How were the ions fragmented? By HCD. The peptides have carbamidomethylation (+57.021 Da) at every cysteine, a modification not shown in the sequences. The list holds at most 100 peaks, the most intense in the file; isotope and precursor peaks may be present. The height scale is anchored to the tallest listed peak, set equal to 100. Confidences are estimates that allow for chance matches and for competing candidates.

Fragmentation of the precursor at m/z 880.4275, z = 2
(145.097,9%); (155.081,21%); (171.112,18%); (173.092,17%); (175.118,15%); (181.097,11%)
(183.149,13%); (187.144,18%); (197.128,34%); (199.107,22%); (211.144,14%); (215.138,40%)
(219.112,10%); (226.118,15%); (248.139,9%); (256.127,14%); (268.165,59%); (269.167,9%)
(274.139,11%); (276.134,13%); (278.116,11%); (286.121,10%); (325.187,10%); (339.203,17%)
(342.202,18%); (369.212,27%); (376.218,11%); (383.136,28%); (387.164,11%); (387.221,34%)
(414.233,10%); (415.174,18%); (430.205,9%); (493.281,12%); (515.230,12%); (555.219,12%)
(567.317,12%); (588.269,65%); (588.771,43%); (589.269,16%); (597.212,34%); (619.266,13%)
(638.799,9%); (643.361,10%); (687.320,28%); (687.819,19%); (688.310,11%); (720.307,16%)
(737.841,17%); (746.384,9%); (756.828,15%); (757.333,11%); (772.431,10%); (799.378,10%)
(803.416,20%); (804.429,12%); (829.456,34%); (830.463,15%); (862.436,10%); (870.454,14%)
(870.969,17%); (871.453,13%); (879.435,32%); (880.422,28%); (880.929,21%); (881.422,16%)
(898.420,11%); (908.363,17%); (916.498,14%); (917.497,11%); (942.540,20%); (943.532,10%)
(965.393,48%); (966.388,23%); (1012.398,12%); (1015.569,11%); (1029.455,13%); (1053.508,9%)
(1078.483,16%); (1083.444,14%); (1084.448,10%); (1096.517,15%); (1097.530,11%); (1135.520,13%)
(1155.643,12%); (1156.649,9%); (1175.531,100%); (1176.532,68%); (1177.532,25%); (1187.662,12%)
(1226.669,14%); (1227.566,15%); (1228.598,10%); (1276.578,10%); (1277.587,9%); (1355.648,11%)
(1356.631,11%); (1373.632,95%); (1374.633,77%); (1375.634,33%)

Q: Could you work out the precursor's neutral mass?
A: Multiplying (m/z − 1.00728) by 2 gives a neutral mass of 1758.840 Da.

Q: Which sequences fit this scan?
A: LTATPTPLGGMTGFHMQ
Confidence: 0.99

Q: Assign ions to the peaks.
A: TA-CO internal 145.097, TA-H2O internal 155.081, LG internal 171.112, TA internal 173.092, TP-H2O internal 181.097, PL-CO internal 183.149, a2 187.144, b2-H2O 197.128, TP internal 199.107, PL internal 211.144, b2 215.138, TAT-H2O internal 256.127, b3-H2O 268.165, b3-H2O iso1 269.167, TAT internal 274.139, y2 278.116, PLGG internal 325.187, b4-H2O 369.212, b4 387.221, y3 415.174, b6-H2O 567.317, y11(2+) 588.269, y11(2+) iso1 588.771, y11(2+) iso2 589.269, y5 619.266, y12(2+) 638.799, y13(2+) 687.320, y13(2+) iso1 687.819, y6 720.307, y14(2+) 737.841, prec(2+) 880.422, prec(2+) iso1 880.929, y8 908.363, y9 965.393, y9 iso1 966.388, y10 1078.483, y11 1175.531, y11 iso1 1176.532, y11 iso2 1177.532, y12 1276.578, y12 iso1 1277.587, y13 1373.632, y13 iso1 1374.633, y13 iso2 1375.634